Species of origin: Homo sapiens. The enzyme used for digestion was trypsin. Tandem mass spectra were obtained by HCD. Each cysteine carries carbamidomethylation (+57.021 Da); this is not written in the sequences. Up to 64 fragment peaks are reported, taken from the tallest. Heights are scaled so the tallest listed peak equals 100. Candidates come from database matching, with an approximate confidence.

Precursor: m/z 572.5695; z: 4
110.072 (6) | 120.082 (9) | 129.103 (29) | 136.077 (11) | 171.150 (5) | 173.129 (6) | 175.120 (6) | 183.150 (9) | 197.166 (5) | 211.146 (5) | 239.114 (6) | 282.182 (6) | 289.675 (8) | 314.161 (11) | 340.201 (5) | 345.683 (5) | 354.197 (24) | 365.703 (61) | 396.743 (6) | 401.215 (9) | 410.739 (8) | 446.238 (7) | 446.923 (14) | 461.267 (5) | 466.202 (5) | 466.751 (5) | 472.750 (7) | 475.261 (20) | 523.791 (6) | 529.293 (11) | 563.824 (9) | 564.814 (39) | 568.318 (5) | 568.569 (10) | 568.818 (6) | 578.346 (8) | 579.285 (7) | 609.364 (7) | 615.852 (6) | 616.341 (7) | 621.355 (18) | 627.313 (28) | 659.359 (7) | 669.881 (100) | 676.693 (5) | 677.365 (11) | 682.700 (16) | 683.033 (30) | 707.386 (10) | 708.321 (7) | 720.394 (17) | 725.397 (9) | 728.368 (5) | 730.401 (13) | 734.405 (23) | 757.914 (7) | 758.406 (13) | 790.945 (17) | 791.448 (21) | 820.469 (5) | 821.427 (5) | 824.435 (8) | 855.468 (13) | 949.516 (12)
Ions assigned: 669.88: y12^2+, 365.70: y6^2+, 564.81: y10^2+, 683.03: y19^3+ 13C, 354.20: b7^2+, 734.41: y13^2+, 791.45: y14^2+ 13C, 475.26: b9^2+, 621.36: y11^2+, 790.95: y14^2+, 720.39: y20^3+, 682.70: y19^3+, 446.92: y12^3+, 730.40: y6, 855.47: y15^2+, 949.52: b9, 529.29: y9^2+, 568.57: parent-NH3^4+ 13C, 707.39: b7, 183.15: internal-PL-CO, 725.40: y13-H2O^2+, 410.74: b8^2+, 578.35: b6, 289.68: b6^2+, 472.75: y8^2+, 609.36: internal-PLAIVD, 446.24: y4, 175.12: y1, 110.07: imm. H, 615.85: b12^2+, 523.79: b10^2+, 568.82: parent-NH3^4+ 13C2, 282.18: internal-PLA, 568.32: parent-NH3^4+, 211.15: internal-PL, 820.47: b8, 466.75: b9-NH3^2+, 345.68: b7-NH3^2+
Peptide: KLAAGHELQ[+0.9840]PLAIVDQRPSSR - 0.99
Modified residues: deamidation on Q9
Chemical formula: C99H167N31O31
Calculated monoisotopic mass: 2286.2444 Da
Error: +1.9 ppm
Share of listed intensity explained: 72%
Backbone bonds with an ion: 13 of 20
From protein: Gap junction alpha-1 protein (GJA1, P17302)
Position in protein: 346-366
Organism: Homo sapiens